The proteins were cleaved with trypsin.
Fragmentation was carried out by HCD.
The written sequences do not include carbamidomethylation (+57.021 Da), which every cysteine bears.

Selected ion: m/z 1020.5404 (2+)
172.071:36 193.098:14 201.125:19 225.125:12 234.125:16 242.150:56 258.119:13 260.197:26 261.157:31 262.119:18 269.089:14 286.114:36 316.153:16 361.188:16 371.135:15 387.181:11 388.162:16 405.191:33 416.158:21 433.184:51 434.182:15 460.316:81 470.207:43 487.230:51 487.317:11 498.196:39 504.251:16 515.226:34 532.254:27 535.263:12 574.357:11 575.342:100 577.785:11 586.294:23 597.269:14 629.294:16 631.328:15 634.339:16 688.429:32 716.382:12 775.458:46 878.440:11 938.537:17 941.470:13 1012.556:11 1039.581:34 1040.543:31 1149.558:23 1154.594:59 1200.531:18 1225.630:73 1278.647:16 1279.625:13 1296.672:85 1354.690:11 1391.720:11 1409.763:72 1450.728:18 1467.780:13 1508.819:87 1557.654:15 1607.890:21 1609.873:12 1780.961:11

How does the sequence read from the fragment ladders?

Precursor m/z 1020.5404, charge 2+, neutral mass 2039.066 Da.

For the y series, read from the C-terminus and start from water plus a proton (19.018):
y2 260.197: +241.179 = possibly K + L/I (order not shown)
y4 460.316: +200.119 = possibly L/I + S, or T + V (order not shown)
y5 575.342: +115.026 = maybe D
y6 688.429: +113.087 = L/I
y7 775.458: +87.029 = S
y8 938.537: +163.079 = Y
y9 1039.581: +101.044 = T
y10 1154.594: +115.013 = D
y11 1225.630: +71.036 = A
y12 1296.672: +71.042 = A
y13 1409.763: +113.091 = L/I
y14 1508.819: +99.056 = V
y15 1607.890: +99.071 = V
Intact peptide (MH+) less the final y ion: 432.18 = an unresolved gap

Here is the b series, read from the N-terminus and starting from a proton (1.007):
b2 172.071: +171.064 = possibly G + N (order not shown)
b3 286.114: +114.043 = N
b4 433.184: +147.070 = F
b5 532.254: +99.070 = V
b6 631.328: +99.074 = V

Putting the steps together: {171.064}NFVVLAADTYSL{115.026}{200.119}{241.179}. This is not a full sequence. L = Leu or Ile.

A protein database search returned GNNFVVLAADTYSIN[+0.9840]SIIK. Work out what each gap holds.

171.064 = GN (calculated 171.064)
115.026 = N[+0.9840] (calculated 115.027)
200.119 = SI (calculated 200.116)
241.179 = IK (calculated 241.179)
Its calculated mass is 2039.058 Da, and the precursor gives 2039.066.

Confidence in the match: 0.99
Fragment matches: 260.197 (y2), 460.316 (y4), 575.342 (y5), 688.429 (y6), 775.458 (y7), 938.537 (y8), 1039.581 (y9), 1154.594 (y10), 1225.630 (y11), 1296.672 (y12), 1409.763 (y13), 1508.819 (y14), 1607.890 (y15), 172.071 (b2), 286.114 (b3), 433.184 (b4), 532.254 (b5), 631.328 (b6), 1278.647 (y12-H2O), 1279.625 (y12-NH3), 1391.720 (y13-H2O), 269.089 (b3-NH3), 416.158 (b4-NH3), 515.226 (b5-NH3), 258.119 (a3), 405.191 (a4), 201.125 (internal SI), 234.125 (internal NF-CO), 262.119 (internal NF), 316.153 (internal SIN[+0.9840]), 361.188 (internal NFV)